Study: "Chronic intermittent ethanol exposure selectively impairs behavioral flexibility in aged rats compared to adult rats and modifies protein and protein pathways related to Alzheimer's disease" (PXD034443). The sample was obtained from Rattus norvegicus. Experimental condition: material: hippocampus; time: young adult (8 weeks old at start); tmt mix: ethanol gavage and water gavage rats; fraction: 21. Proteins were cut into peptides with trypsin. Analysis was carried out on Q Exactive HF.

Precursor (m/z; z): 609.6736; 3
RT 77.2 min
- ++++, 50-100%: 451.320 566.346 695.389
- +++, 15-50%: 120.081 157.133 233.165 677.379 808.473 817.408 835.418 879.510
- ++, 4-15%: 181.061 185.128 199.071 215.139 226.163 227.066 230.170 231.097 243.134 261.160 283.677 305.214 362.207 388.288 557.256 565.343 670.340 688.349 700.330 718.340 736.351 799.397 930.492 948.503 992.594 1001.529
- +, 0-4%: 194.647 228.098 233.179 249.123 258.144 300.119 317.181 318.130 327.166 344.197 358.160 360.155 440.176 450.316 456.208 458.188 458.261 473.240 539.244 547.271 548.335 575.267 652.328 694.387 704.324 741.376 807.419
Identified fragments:
ion	m/z
imm(F)	120.081
int. LA-CO	157.133
int. LA	185.128
int. LE-CO	215.139
y1++	226.163
int. TE	231.097
a2	233.165
int. LE	243.134
int. FT	249.123
int. TGV	258.144
b2	261.160
y2++	283.677
int. TES-H2O	300.119
cleaved tag	305.214
int. TES	318.130
b3-H2O	344.197
int. LED	358.160
b3	362.207
y1	451.320
b4-H2O	473.240
y2-H2O	548.335
y2	566.346
y3-H2O	677.379
y3	695.389
b7-H2O	718.340
b7	736.351
a8	807.419
y4	808.473
b8-H2O	817.408
b8	835.418
y5	879.510
b9-H2O	930.492
b9	948.503
y6	992.594
b10-H2O	1001.529
Best match: LFTESTGVLALEDK(+304.21) [0.99]
Modified residues: a TMTpro tag on K14; Formula: C76[13C]7H136N16[15N]2O27; Monoisotopic mass: 1825.9998 Da; Matched intensity: 83%; Bond coverage: 9 of 13